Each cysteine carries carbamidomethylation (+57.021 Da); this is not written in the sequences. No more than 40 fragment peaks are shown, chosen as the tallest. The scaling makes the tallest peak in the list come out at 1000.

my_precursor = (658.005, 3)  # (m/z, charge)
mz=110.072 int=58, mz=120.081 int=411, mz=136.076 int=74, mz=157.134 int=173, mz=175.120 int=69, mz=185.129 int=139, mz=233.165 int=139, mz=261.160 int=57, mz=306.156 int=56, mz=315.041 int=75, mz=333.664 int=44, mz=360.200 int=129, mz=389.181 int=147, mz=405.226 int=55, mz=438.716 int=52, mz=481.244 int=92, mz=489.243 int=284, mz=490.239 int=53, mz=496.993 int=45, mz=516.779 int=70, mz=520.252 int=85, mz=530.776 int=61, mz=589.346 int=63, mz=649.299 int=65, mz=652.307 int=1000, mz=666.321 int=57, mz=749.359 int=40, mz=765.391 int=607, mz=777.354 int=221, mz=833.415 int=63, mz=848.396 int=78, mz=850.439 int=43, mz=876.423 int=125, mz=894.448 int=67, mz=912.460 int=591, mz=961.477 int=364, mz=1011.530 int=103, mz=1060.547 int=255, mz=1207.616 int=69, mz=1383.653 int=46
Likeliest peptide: LAPAHVDEQVFLYENAR
Reliability: 99%
Also possible: none
Modifications: none
Explained intensity: 83%
Bonds covered: 10 of 16
From protein: E3 SUMO-protein ligase ZBED1 (ZBED1, O96006)
Location: 636-652
Protein's organism: Homo sapiens
Measured neutral mass: 1970.993 Da
Explained peaks: y1 = 175.120 | y3 = 360.200 | y4 = 489.243 | y5 = 652.307 | y6 = 765.391 | y7 = 912.460 | y8 = 1011.530 | y11 = 1383.653 | y15++ = 894.448 | b2 = 185.129 | b6 = 589.346 | b8 = 833.415 | b9 = 961.477 | b9++ = 481.244 | b10 = 1060.547 | b10++ = 530.776 | b11 = 1207.616 | a2 = 157.134 | int FL-CO = 233.165 | int FL = 261.160 | int PAH = 306.156 | int PAHV = 405.226 | int PAHVD = 520.252 | int PAHVDE = 649.299 | imm(H) = 110.072 | imm(F) = 120.081 | imm(Y) = 136.076

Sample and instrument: Sample origin: Homo sapiens. Proteolytic enzyme: trypsin. The data were collected using HCD fragmentation.